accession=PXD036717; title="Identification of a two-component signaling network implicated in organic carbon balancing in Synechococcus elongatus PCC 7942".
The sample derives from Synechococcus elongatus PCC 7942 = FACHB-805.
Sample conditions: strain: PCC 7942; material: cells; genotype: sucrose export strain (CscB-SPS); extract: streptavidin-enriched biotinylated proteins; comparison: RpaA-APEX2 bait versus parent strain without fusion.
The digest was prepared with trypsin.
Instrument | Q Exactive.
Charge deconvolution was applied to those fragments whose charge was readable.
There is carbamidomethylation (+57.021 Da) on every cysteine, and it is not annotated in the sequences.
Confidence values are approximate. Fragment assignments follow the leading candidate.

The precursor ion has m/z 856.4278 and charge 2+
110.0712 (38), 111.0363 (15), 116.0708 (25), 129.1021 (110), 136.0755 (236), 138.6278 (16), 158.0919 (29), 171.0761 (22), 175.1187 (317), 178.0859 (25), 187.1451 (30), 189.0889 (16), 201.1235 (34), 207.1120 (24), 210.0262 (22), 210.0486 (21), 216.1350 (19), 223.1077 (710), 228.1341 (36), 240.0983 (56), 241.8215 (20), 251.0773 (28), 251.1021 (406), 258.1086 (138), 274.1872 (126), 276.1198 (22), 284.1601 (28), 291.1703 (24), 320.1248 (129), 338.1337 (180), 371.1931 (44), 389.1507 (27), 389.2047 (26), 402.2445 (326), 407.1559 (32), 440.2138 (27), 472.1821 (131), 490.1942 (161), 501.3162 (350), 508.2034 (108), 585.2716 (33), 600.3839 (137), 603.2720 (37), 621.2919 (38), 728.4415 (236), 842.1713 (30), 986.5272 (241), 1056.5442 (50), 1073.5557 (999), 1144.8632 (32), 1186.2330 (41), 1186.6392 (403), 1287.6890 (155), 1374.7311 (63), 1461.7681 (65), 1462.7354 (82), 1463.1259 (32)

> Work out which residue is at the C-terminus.
It is arginine (R).

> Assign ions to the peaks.
175.1187 -> y1+ +R, 274.1872 -> y2+ +V, 402.2445 -> y3+ +Q, 501.3162 -> y4+ +V, 600.3839 -> y5+ +V, 728.4415 -> y6+ +Q, 986.5272 -> y8+ +EE, 1073.5557 -> y9+ +S, 1186.6392 -> y10+ +L, 1287.6890 -> y11+ +T, 1374.7311 -> y12+ +S, 1461.7681 -> y13+ +S, 251.1021 -> b2+ +SY, 338.1337 -> b3+ +S, 158.0919 -> y1-NH3+, 1056.5442 -> y9-NH3+, 320.1248 -> b3-H2O+, 407.1559 -> b4-H2O+, 508.2034 -> b5-H2O+, 621.2919 -> b6-H2O+, 223.1077 -> a2+, 171.0761 -> int ST-H2O, 189.0889 -> int ST, 201.1235 -> int LS, 228.1341 -> int QV, 240.0983 -> int EQ-H2O, 258.1086 -> int EQ, 276.1198 -> int SST, 389.2047 -> int SSTL, 136.0755 -> Imm-Y

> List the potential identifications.
SYSSTLSEEQVVQVR (prob. 0.99)

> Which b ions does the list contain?
b2 and b3.

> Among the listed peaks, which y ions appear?
y1, y2, y3, y4, y5, y6, y8, y9, y10, y11, y12 and y13.

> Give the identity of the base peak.
The signal at m/z 1073.5557 is annotated y9+: the last 9 residues (SEEQVVQVR), charge 1+.

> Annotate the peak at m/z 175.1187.
The m/z 175.1187 peak is y1+, meaning the last residue (R), charge 1+.